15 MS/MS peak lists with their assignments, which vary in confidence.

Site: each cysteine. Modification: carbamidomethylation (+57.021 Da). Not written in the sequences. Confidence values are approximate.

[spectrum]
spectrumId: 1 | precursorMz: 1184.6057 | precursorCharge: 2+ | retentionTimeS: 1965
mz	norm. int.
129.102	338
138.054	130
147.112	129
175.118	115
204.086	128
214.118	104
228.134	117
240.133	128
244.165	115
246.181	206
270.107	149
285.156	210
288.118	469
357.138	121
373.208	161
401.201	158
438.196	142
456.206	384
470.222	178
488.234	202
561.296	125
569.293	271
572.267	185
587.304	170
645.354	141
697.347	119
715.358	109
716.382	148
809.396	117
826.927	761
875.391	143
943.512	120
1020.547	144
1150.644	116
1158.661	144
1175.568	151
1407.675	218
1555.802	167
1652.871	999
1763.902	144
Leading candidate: ATDLSVQPPSADLEVQAGQVDVK picked at isotope +1 (confidence 90%)
Mods: none
Calculated monoisotopic mass: 2366.1965 Da
Explained intensity: 54%
Bonds covered: 10 of 22
Source protein: Protein AHNAK2 (AHNAK2, Q8IVF2)
Precursor neutral mass: 2367.197 Da (M+1 peak)
Order not fixed by the main ion series: A1-D3, P9-E14, V15-A17, G18-D21
Identified fragments: y1-H2O at 129.10 | y1 at 147.11 | int(VQ) at 228.13 | y2 at 246.18 | b3-H2O at 270.11 | int(GQV) at 285.16 | b3 at 288.12 | a4 at 373.21 | b4 at 401.20 | b5-H2O at 470.22 | b5 at 488.23 | b6-H2O at 569.29 | b6 at 587.30 | y6 at 645.35 | b7-H2O at 697.35 | b7 at 715.36 | y16^2+ at 826.93 | y9 at 943.51 | b14-NH3 at 1407.68 | y15 at 1555.80

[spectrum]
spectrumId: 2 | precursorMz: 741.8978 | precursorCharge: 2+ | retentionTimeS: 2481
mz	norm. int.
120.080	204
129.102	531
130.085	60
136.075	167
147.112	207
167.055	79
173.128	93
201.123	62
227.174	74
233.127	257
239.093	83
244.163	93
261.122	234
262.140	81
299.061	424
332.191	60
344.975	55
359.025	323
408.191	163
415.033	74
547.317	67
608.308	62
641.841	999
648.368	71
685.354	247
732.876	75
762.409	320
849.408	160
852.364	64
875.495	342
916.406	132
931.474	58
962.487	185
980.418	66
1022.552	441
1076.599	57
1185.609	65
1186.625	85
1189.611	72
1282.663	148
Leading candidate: ISPYFINTSKGQK (confidence 99%)
Mods: none
Calculated monoisotopic mass: 1481.7878 Da
Explained intensity: 68%
Bonds covered: 10 of 12
Source protein: 60 kDa heat shock protein, mitochondrial (HSPD1, P10809)
Precursor neutral mass: 1481.781 Da
Order not fixed by the main ion series: S9-K10, G11-Q12
Identified fragments: imm. F at 120.08 | y1-H2O at 129.10 | y1-NH3 at 130.09 | imm. Y at 136.08 | y1 at 147.11 | a2 at 173.13 | b2 at 201.12 | int(PY-CO) at 233.13 | int(PY) at 261.12 | y3 at 332.19 | int(PYF) at 408.19 | y5 at 547.32 | b5 at 608.31 | y11^2+ at 641.84 | y6 at 648.37 | y12^2+ at 685.35 | y7 at 762.41 | y8 at 875.50 | y9 at 1022.55 | y10 at 1185.61 | y11 at 1282.66

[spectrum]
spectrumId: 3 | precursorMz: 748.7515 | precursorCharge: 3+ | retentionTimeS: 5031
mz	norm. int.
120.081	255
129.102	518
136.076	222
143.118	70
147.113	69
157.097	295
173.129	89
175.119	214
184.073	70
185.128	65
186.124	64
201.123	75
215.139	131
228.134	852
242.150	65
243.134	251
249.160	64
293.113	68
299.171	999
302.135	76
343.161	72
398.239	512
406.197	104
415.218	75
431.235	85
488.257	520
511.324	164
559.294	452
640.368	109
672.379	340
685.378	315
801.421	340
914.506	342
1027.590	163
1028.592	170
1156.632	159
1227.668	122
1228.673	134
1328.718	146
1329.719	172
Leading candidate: (carb)-LAAVLEYLTAEILELAGNAAR (confidence 99%)
Mods: carbamylation on the N-terminus
Calculated monoisotopic mass: 2243.2161 Da
Explained intensity: 87%
Bonds covered: 17 of 20
Precursor neutral mass: 2243.233 Da
Order not fixed by the main ion series: Y7-L8, N18-A20
Identified fragments: a1 at 129.10 | imm. Y at 136.08 | b1 at 157.10 | y1 at 175.12 | int(LA) at 185.13 | int(LT) at 215.14 | b2 at 228.13 | int(AAV) at 242.15 | int(LE) at 243.13 | int(EY) at 293.11 | b3 at 299.17 | int(TAE) at 302.14 | b4 at 398.24 | int(LEY) at 406.20 | int(LTAE) at 415.22 | y4 at 431.24 | y5 at 488.26 | b5 at 511.32 | y6 at 559.29 | b6 at 640.37 | y7 at 672.38 | y8 at 801.42 | y9 at 914.51 | y10 at 1027.59 | y10 isotope at 1028.59 | y11 at 1156.63 | y12 at 1227.67 | y12 isotope at 1228.67 | y13 at 1328.72 | y13 isotope at 1329.72

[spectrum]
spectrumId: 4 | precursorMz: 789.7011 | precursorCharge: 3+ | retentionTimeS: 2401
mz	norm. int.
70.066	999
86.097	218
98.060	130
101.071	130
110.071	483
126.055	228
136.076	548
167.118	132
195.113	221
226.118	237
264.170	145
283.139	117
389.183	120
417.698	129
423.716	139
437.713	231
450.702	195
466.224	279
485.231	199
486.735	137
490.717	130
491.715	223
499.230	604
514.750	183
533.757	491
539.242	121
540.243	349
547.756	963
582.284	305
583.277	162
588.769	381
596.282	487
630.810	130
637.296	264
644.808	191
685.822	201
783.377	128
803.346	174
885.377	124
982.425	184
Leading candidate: YGPQYGHPPPPPPPPEYGPHAD (confidence 90%)
Mods: none
Calculated monoisotopic mass: 2366.0756 Da
Explained intensity: 70%
Bonds covered: 8 of 21
Source protein: Heterogeneous nuclear ribonucleoprotein L (HNRNPL, P14866)
Precursor neutral mass: 2366.081 Da
Order not fixed by the main ion series: Y1-H7, P15-D22
Identified fragments: imm. P at 70.07 | imm. Q at 101.07 | imm. H at 110.07 | imm. Y at 136.08 | int(PP-CO) at 167.12 | int(PP) at 195.11 | int(PQ) at 226.12 | int(GPQ) at 283.14 | int(PQY) at 389.18 | b8^2+ at 450.70 | b9-NH3^2+ at 490.72 | y9^2+ at 491.72 | b9^2+ at 499.23 | b10-NH3^2+ at 539.24 | y10^2+ at 540.24 | b10^2+ at 547.76 | y11^2+ at 588.77 | b11^2+ at 596.28 | y12^2+ at 637.30 | b12^2+ at 644.81 | y13^2+ at 685.82 | b7 at 803.35 | y8 at 885.38 | y9 at 982.43

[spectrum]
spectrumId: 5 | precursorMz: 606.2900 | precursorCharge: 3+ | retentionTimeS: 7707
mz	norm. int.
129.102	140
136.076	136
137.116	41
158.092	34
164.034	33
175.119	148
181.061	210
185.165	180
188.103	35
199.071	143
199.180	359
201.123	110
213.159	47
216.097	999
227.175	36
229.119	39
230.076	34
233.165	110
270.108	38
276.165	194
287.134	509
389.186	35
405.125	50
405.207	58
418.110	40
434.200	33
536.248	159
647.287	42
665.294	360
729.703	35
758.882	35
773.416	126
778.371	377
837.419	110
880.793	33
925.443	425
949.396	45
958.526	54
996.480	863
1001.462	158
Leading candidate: (carb)-M(ox)RMKSQAFIEMETR (confidence 70%); alternatively (carb)-MRM(ox)KSQAFIEMETR (confidence 30%)
Source protein: Matrin-3 (MATR3, P43243)
Precursor neutral mass: 1815.848 Da
Identified fragments under the best match: y1-NH3 at 158.09 | y1 at 175.12 | int(SQ-CO) at 188.10 | int(SQ) at 216.10 | y2 at 276.17 | int(SQA) at 287.13 | y3 at 405.21 | int(SQAF) at 434.20 | y4 at 536.25 | y5-H2O at 647.29 | y5 at 665.29 | y6 at 778.37 | y7 at 925.44 | y8 at 996.48

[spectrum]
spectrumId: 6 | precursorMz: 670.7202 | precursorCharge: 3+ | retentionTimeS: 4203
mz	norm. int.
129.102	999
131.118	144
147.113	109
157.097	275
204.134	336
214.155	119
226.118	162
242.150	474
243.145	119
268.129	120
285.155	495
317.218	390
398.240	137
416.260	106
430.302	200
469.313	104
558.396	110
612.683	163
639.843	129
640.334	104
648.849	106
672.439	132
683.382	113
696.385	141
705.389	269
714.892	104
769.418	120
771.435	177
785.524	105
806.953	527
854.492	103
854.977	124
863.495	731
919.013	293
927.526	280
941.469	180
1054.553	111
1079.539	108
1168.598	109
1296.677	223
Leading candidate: (carb)-LQLAIRNDEELNKLLGK (confidence 99%)
Mods: carbamylation on the N-terminus
Calculated monoisotopic mass: 2009.1269 Da
Explained intensity: 75%
Bonds covered: 12 of 16
Precursor neutral mass: 2009.139 Da
Order not fixed by the main ion series: R6-E10
Identified fragments: a1 at 129.10 | y1 at 147.11 | b1 at 157.10 | y2 at 204.13 | int(QL-CO) at 214.16 | int(QL) at 242.15 | int(NK) at 243.15 | b2-NH3 at 268.13 | b2 at 285.16 | y3 at 317.22 | b3 at 398.24 | y4 at 430.30 | int(LNKL) at 469.31 | y5 at 558.40 | y6 at 672.44 | y12^2+ at 714.89 | y13^2+ at 771.44 | y7 at 785.52 | y14^2+ at 806.95 | y15-H2O^2+ at 854.49 | y15-NH3^2+ at 854.98 | y15^2+ at 863.50 | y16-NH3^2+ at 919.01 | y16^2+ at 927.53 | b9-NH3 at 1079.54

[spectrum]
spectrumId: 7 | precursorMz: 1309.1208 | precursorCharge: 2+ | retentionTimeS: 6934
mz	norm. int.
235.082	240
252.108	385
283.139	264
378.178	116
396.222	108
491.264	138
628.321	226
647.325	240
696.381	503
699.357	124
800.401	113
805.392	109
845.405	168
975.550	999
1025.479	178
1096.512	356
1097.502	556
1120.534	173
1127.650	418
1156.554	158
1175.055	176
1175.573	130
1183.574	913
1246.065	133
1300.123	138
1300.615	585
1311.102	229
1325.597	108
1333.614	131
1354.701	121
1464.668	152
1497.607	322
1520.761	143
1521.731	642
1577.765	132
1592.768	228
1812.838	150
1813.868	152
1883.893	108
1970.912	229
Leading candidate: NHPGQISAGYAPVLDCHTAHIACK (confidence 99%)
Mods: only the fixed ones
Calculated monoisotopic mass: 2616.2326 Da
Explained intensity: 67%
Bonds covered: 13 of 23
Source protein: Elongation factor 1-alpha 1 (EEF1A1, P68104)
Precursor neutral mass: 2616.227 Da
Order not fixed by the main ion series: N1-H2, P3-I6, G9-Y10, P12-V13, L14-D15, C16-H17, A22-K24
Identified fragments: b2-NH3 at 235.08 | b2 at 252.11 | int(PGQ) at 283.14 | y3 at 378.18 | int(PGQI) at 396.22 | y4 at 491.26 | y5 at 628.32 | b6 at 647.33 | y6 at 699.36 | y7 at 800.40 | b8 at 805.39 | b9-NH3 at 845.41 | b10 at 1025.48 | b11 at 1096.51 | y9 at 1097.50 | b21^2+ at 1120.53 | y22-NH3^2+ at 1175.06 | b12-H2O at 1175.57 | y22^2+ at 1183.57 | precursor-H2O^2+ at 1300.12 | precursor-NH3^2+ at 1300.62 | y11 at 1325.60 | b15 at 1520.76 | y13 at 1521.73 | y14 at 1592.77 | y16 at 1812.84 | y17 at 1883.89 | y18 at 1970.91

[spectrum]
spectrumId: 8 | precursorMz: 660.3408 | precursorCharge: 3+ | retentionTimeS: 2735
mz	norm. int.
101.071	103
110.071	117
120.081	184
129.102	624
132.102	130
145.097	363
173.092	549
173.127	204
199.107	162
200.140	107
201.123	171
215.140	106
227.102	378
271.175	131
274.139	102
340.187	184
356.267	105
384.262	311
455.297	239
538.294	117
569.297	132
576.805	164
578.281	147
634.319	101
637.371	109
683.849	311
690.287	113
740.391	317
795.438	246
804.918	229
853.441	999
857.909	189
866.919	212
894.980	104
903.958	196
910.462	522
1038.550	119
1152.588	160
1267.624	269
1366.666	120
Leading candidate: TATPEIVDNKDGTVTVRY (confidence 99%)
Mods: none
Calculated monoisotopic mass: 1978.0007 Da
Explained intensity: 67%
Bonds covered: 12 of 17
Source protein: Filamin-B (FLNB, O75369)
Precursor neutral mass: 1978.001 Da
Order not fixed by the main ion series: T1-A2, G12-T13, T15-Y18
Identified fragments: a2 at 145.10 | b2 at 173.09 | int(TV-CO) at 173.13 | int(TP) at 199.11 | int(TV) at 201.12 | int(PE) at 227.10 | b3 at 274.14 | int(PEI) at 340.19 | y4 at 538.29 | y15^3+ at 569.30 | y10^2+ at 576.81 | y11^2+ at 634.32 | y5 at 637.37 | y12^2+ at 683.85 | y13^2+ at 740.39 | y7 at 795.44 | y14^2+ at 804.92 | y15^2+ at 853.44 | y16^2+ at 903.96 | y8 at 910.46 | y9 at 1038.55 | y10 at 1152.59 | y11 at 1267.62

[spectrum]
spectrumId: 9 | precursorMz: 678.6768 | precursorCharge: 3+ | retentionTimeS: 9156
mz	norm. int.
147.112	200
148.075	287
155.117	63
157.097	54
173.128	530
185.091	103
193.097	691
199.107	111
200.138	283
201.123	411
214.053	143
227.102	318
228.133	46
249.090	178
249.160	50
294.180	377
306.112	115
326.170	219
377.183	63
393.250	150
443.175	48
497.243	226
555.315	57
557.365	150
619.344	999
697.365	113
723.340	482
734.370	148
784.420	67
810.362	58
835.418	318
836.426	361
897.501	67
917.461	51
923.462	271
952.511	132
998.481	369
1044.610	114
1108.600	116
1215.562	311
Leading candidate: LSPQRDPEIYTDPEVFK (confidence 99%)
Mods: none
Calculated monoisotopic mass: 2033.0106 Da
Explained intensity: 62%
Bonds covered: 10 of 16
Source protein: Prostacyclin synthase (PTGIS, Q16647)
Precursor neutral mass: 2033.009 Da
Order not fixed by the main ion series: L1-S2, P3-D6, P7-E8, P13-E14
Identified fragments: y1 at 147.11 | int(SP-CO) at 157.10 | a2 at 173.13 | int(SP) at 185.09 | int(PE-CO) at 199.11 | b2 at 201.12 | int(PE) at 227.10 | y2 at 294.18 | int(PEV) at 326.17 | y3 at 393.25 | int(TDPE) at 443.18 | int(PQRD) at 497.24 | y5 at 619.34 | b6 at 697.37 | int(PQRDPE) at 723.34 | y6 at 734.37 | y7 at 835.42 | y15^2+ at 917.46 | b8 at 923.46 | y8 at 998.48

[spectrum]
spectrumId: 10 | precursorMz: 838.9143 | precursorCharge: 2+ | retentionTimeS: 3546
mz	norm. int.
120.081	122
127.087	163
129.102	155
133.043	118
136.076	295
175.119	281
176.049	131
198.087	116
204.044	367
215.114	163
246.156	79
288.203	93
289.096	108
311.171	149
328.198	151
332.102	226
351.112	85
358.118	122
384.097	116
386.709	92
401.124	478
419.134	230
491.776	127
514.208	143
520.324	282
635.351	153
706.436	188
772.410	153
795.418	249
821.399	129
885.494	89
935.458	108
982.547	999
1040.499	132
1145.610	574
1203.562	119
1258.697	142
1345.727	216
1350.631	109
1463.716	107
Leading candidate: (carb)-CQSIYPLHDVFVR (confidence 99%)
Mods: carbamylation on the N-terminus
Calculated monoisotopic mass: 1675.8141 Da
Explained intensity: 66%
Bonds covered: 10 of 12
Source protein: Small ribosomal subunit protein eS1 (RPS3A, P61247)
Precursor neutral mass: 1675.814 Da
Order not fixed by the main ion series: V10-V12
Identified fragments: imm. F at 120.08 | imm. C(cam) at 133.04 | imm. Y at 136.08 | y1 at 175.12 | a1 at 176.05 | b1 at 204.04 | b2 at 332.10 | y6^2+ at 386.71 | b3-H2O at 401.12 | b3 at 419.13 | y8^2+ at 491.78 | b4-H2O at 514.21 | y4 at 520.32 | y5 at 635.35 | y6 at 772.41 | y7 at 885.49 | y8 at 982.55 | y9 at 1145.61 | y10 at 1258.70 | y11 at 1345.73

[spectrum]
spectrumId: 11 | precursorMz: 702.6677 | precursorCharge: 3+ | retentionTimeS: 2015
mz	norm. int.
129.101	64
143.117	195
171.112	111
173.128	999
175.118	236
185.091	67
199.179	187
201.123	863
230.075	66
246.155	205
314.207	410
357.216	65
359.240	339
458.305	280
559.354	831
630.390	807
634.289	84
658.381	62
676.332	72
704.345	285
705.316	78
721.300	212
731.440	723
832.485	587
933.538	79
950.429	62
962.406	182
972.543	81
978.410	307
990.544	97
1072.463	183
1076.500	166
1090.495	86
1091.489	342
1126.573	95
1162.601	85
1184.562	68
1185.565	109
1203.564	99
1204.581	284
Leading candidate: VAN(deam)NTNEEAGDGTTTATVLAR (confidence 35%); alternatively VANN(deam)TNEEAGDGTTTATVLAR (confidence 35%); alternatively VANNTN(deam)EEAGDGTTTATVLAR (confidence 30%)
Source protein: 60 kDa heat shock protein, mitochondrial (HSPD1, P10809)
Precursor neutral mass: 2104.981 Da
Identified fragments under the best match: a2 at 143.12 | b2 at 171.11 | int(TV-CO) at 173.13 | y1 at 175.12 | int(TV) at 201.12 | int(N(deam)N) at 230.08 | y2 at 246.16 | int(TVL) at 314.21 | y7-H2O^2+ at 357.22 | y3 at 359.24 | y4 at 458.31 | y5 at 559.35 | y6 at 630.39 | y7 at 731.44 | y8 at 832.49 | y9 at 933.54 | y10-H2O at 972.54 | y10 at 990.54 | y12 at 1162.60

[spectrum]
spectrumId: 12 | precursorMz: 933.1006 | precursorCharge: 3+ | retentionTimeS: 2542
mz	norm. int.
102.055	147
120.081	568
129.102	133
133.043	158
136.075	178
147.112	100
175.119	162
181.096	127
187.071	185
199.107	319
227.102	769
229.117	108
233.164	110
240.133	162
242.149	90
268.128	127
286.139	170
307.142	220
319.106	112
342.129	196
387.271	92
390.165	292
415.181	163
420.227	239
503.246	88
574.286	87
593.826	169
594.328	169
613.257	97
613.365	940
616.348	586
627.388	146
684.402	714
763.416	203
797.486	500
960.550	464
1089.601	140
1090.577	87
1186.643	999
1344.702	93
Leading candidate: EGVEPEDTTSTFCGTPEYLAPEVLR (confidence 99%)
Mods: only the fixed ones
Calculated monoisotopic mass: 2796.2800 Da
Explained intensity: 79%
Bonds covered: 12 of 24
Source protein: Serine/threonine-protein kinase Sgk2 (SGK2, Q9HBY8)
Precursor neutral mass: 2796.280 Da
Order not fixed by the main ion series: E1-G2, P5-C13, G14-T15, P21-E22, V23-L24
Identified fragments: a1 at 102.06 | imm. F at 120.08 | imm. C(cam) at 133.04 | imm. Y at 136.08 | y1 at 175.12 | int(TP-H2O) at 181.10 | b2 at 187.07 | int(TP) at 199.11 | int(EP) at 227.10 | int(VE) at 229.12 | b3-H2O at 268.13 | b3 at 286.14 | int(CGT) at 319.11 | int(PED) at 342.13 | y3 at 387.27 | int(PEY) at 390.17 | b4 at 415.18 | int(PEYL) at 503.25 | int(PEYLA) at 574.29 | y10^2+ at 593.83 | y10^2+ isotope at 594.33 | y5 at 613.37 | y6 at 684.40 | y7 at 797.49 | y8 at 960.55 | y9 at 1089.60 | y10 at 1186.64 | y12 at 1344.70

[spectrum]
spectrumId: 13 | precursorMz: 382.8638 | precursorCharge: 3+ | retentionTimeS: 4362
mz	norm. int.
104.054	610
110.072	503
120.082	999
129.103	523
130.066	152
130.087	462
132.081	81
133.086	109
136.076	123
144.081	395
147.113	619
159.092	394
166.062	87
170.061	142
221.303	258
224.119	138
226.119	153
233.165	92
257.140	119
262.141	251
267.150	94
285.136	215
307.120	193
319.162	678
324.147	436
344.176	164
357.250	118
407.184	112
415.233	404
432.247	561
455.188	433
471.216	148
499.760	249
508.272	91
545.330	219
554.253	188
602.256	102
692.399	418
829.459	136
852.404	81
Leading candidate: MWHFLLGDK (confidence 99%)
Mods: none
Calculated monoisotopic mass: 1145.5692 Da
Explained intensity: 76%
Bonds covered: 8 of 8
Source protein: NADH dehydrogenase [ubiquinone] 1 alpha subcomplex subunit 10, mitochondrial (NDUFA10, O95299)
Precursor neutral mass: 1145.570 Da
Order not fixed by the main ion series: none
Identified fragments: imm. M at 104.05 | imm. H at 110.07 | imm. F at 120.08 | y1-H2O at 129.10 | y1-NH3 at 130.09 | y1 at 147.11 | imm. W at 159.09 | int(HF-CO) at 257.14 | y2 at 262.14 | int(HF) at 285.14 | y3 at 319.16 | int(WH) at 324.15 | y7^2+ at 415.23 | y4 at 432.25 | b3 at 455.19 | int(WHF) at 471.22 | y8-NH3^2+ at 499.76 | y8^2+ at 508.27 | y5 at 545.33 | b4 at 602.26 | y6 at 692.40 | y7 at 829.46

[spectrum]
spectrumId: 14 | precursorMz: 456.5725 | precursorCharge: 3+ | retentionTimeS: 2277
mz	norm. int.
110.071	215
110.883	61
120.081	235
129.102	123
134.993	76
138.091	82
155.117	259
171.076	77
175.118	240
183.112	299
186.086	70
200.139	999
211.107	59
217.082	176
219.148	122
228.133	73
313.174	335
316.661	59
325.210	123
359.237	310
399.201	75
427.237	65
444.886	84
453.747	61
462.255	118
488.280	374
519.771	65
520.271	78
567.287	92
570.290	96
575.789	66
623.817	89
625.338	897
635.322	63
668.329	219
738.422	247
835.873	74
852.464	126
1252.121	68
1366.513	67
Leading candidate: NLTDANIHELAR picked at isotope +1 (confidence 90%)
Mods: none
Calculated monoisotopic mass: 1365.7001 Da
Explained intensity: 64%
Bonds covered: 9 of 11
Source protein: Vacuolar protein sorting-associated protein 4A (VPS4A, Q9UN37)
Precursor neutral mass: 1366.696 Da (M+1 peak)
Order not fixed by the main ion series: N1-L2, L10-A11
Identified fragments: imm. H at 110.07 | y1 at 175.12 | int(AN) at 186.09 | a2 at 200.14 | b2-NH3 at 211.11 | int(TD) at 217.08 | b2 at 228.13 | y5^2+ at 313.17 | y3 at 359.24 | y8^2+ at 462.26 | y4 at 488.28 | y9^2+ at 519.77 | y9^2+ isotope at 520.27 | y10^2+ at 570.29 | y5 at 625.34 | y6 at 738.42 | y7 at 852.46

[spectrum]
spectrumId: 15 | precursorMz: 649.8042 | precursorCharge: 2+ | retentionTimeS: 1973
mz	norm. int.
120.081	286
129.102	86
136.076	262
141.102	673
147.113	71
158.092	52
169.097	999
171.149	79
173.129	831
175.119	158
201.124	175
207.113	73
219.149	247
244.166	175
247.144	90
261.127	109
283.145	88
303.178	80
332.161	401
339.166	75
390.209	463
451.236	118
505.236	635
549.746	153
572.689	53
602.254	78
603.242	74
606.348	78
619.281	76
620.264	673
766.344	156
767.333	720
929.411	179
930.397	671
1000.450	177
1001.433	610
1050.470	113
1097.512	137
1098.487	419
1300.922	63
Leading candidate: TVPAYFN(deam)DSQR (confidence 99%)
Mods: deamidation on N7
Calculated monoisotopic mass: 1297.5939 Da
Explained intensity: 79%
Bonds covered: 9 of 10
Precursor neutral mass: 1297.594 Da
Order not fixed by the main ion series: T1-V2
Identified fragments: imm. F at 120.08 | imm. Y at 136.08 | int(PA-CO) at 141.10 | y1-NH3 at 158.09 | int(PA) at 169.10 | a2 at 173.13 | y1 at 175.12 | b2 at 201.12 | y2 at 303.18 | int(PAY) at 332.16 | y3 at 390.21 | y4 at 505.24 | y9^2+ at 549.75 | y5-H2O at 602.25 | y5-NH3 at 603.24 | y5 at 620.26 | y6 at 767.33 | y7 at 930.40 | y8 at 1001.43 | y9 at 1098.49

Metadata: Source species: Homo sapiens. The fragmentation method was HCD.